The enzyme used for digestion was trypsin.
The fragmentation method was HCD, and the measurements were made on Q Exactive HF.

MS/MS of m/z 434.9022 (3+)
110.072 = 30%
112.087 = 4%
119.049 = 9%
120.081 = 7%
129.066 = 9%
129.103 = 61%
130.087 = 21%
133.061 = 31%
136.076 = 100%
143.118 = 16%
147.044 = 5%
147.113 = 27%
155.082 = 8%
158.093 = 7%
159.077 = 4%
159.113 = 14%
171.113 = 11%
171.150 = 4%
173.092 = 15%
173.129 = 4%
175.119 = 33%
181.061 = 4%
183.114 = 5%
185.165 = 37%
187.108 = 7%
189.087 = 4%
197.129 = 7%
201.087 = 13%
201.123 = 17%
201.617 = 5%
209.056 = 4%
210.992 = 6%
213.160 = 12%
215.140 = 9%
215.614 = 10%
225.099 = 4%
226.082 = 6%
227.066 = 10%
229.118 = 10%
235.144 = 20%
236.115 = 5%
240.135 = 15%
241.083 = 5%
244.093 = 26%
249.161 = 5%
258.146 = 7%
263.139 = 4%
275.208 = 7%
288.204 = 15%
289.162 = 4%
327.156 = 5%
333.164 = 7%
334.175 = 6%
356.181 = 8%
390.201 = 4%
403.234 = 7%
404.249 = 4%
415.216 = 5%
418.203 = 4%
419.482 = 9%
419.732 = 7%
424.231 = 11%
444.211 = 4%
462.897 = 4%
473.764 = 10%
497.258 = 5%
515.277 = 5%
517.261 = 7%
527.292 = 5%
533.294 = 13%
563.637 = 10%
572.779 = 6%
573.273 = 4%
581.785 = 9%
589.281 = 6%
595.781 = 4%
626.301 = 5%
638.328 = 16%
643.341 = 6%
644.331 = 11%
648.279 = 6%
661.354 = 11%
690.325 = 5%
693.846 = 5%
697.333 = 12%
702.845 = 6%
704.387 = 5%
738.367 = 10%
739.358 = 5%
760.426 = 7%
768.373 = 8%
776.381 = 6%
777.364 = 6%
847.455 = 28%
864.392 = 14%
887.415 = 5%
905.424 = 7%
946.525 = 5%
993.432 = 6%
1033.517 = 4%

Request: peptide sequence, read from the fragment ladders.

The precursor sits at m/z 434.9022 with charge 3+, so the neutral mass is 1301.685 Da.

y ladder (C-terminus first), start = water + proton (19.018):
y1 147.113: +128.095 = K
y2 275.208: +128.095 = K
y3 404.249: +129.041 = E
y4 533.294: +129.045 = E
y5 661.354: +128.060 = Q
y6 760.426: +99.072 = V
y7 847.455: +87.029 = S
y8 946.525: +99.070 = V
What remains between the final y ion and the whole peptide (MH+)? 356.17 = a gap of unknown composition

Result: (356.17 Da)VSVQEEKK, incomplete where a mass is shown.

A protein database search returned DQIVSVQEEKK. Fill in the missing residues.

356.17 = DQI (calculated 356.170)
Total: 1301.683 Da calculated, 1301.685 Da from the precursor.

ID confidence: secure
Ions assigned: 147.113 y1+, 275.208 y2+, 404.249 y3+, 533.294 y4+, 661.354 y5+, 760.426 y6+, 847.455 y7+, 424.231 y7++, 946.525 y8+, 473.764 y8++, 244.093 b2+, 129.103 y1-H2O+, 130.087 y1-NH3+, 515.277 y4-H2O+, 258.146 y4-H2O++, 643.341 y5-H2O+, 644.331 y5-NH3+, 226.082 b2-H2O+, 227.066 b2-NH3+, 444.211 internal-SVQE
Probable co-eluting peptide: YVAEIEKEKEENEK/4 at m/z 435.22, with 263.139 b2+, 334.175 b3+, 390.201 y3+, 776.381 y6+, 905.424 y7+, 1033.517 y8+